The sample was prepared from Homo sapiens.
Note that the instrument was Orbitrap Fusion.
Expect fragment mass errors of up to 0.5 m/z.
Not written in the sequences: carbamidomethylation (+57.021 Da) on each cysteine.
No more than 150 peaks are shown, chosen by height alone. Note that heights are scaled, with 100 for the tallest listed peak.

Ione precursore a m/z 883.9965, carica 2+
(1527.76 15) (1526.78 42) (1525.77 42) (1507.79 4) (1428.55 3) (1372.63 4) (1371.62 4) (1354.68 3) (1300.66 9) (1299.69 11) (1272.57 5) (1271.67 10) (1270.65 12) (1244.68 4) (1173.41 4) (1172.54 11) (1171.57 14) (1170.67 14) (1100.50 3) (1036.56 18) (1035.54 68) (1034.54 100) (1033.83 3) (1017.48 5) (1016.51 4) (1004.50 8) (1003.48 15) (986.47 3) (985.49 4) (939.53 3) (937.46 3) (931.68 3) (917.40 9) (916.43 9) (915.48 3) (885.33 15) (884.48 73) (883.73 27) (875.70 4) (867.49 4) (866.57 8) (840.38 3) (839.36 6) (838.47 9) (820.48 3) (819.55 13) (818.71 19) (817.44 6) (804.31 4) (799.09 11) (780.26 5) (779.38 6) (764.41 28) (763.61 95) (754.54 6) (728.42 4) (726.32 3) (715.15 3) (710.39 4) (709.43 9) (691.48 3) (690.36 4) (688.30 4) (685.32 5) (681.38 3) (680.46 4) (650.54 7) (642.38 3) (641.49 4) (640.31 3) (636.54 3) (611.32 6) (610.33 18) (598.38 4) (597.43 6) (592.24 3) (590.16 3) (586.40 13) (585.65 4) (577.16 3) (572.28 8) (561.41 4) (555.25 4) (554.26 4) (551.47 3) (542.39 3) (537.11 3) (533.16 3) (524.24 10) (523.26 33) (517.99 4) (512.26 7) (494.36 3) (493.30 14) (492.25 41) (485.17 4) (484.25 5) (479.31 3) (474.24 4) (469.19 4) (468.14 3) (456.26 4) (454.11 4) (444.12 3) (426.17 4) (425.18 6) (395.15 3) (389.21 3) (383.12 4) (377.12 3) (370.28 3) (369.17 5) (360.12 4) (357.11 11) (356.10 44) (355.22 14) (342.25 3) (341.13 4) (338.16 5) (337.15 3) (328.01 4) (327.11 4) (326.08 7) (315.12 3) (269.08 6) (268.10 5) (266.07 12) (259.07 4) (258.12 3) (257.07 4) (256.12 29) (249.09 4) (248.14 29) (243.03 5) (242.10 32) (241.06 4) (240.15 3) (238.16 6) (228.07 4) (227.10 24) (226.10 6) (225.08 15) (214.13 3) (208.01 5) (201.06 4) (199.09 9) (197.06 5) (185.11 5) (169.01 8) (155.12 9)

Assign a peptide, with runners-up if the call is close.
IQPEEK(+8.01)PVEVSPAVTK(+8.01) (confidence 0.99)

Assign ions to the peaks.
m/z 155.12: y1
m/z 256.12: y2
m/z 355.22: y3
m/z 523.26: y5
m/z 610.33: y6
m/z 709.43: y7
m/z 838.47: y8
m/z 937.46: y9
m/z 1034.54: y10
m/z 1170.67: y11
m/z 1299.69: y12
m/z 1525.77: y14
m/z 763.61: y14(2+)
m/z 242.10: b2
m/z 468.14: b4
m/z 1244.68: b11
m/z 238.16: y2-18
m/z 337.15: y3-18
m/z 338.16: y3-17
m/z 1016.51: y10-18
m/z 1017.48: y10-17
m/z 1507.79: y14-18
m/z 225.08: b2-17
m/z 214.13: a2
m/z 524.24: y5 iso1
m/z 611.32: y6 iso1
m/z 710.39: y7 iso1
m/z 839.36: y8 iso1
m/z 1035.54: y10 iso1
m/z 1300.66: y12 iso1
m/z 1526.78: y14 iso1

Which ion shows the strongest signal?
Ion: y10. m/z: 1034.54. Corresponds to the last 10 residues (PVEVSPAVTK), charge 1+.